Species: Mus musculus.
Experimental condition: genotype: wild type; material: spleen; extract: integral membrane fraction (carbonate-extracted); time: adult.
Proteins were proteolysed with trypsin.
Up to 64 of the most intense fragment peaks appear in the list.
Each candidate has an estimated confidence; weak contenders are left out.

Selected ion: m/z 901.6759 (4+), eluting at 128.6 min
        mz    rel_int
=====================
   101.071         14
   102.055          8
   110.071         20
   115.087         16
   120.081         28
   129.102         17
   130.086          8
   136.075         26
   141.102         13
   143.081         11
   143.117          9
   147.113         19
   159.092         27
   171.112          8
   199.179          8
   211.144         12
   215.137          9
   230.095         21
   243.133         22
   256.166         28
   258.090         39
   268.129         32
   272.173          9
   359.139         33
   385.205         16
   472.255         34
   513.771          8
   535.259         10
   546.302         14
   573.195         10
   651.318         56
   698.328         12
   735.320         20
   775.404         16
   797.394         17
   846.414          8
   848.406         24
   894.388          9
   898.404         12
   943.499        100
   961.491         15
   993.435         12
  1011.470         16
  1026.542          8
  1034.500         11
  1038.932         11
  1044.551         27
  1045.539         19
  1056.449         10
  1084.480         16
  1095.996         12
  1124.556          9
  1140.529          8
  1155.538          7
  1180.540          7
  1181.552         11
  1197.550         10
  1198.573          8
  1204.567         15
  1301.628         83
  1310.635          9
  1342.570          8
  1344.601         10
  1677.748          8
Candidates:
#1 AALEQDM[+15.9949]AFWYGPHWQEIIPC[+57.0215]TPATQHYVK, 90%
Modifications: oxidation on M7 and carbamidomethylation on C21 | Elemental formula: C166H235N41O46S2 | Precursor error: -0.2 ppm | Backbone bonds with an ion: 13 of 29 | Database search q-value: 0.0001 | From protein: Heme oxygenase 1 (Hmox1, P14901) | Taxon: Mus musculus | Precursor neutral mass: 3602.674 Da
Annotated peaks:
mz,ion
101.071,Q immonium
102.055,E immonium
110.071,H immonium
115.087,a2
120.081,F immonium
129.102,y1-H2O
130.086,y1-NH3
136.075,Y immonium
143.081,b2
147.113,y1
159.092,W immonium
211.144,internal IP
215.137,internal LE-CO
230.095,internal PC[+57.0215]-CO
243.133,internal LE
256.166,b3
258.090,internal PC[+57.0215]
359.139,internal PC[+57.0215]T
385.205,b4
472.255,y8^2
513.771,y9-H2O^2
535.259,internal PATQH
546.302,y4
651.318,y11^2
698.328,internal PATQHY
775.404,y6
943.499,y8
993.435,b9
1026.542,y9-H2O
1038.932,b17^2
1044.551,y9
1204.567,y10
1301.628,y11
1342.570,b11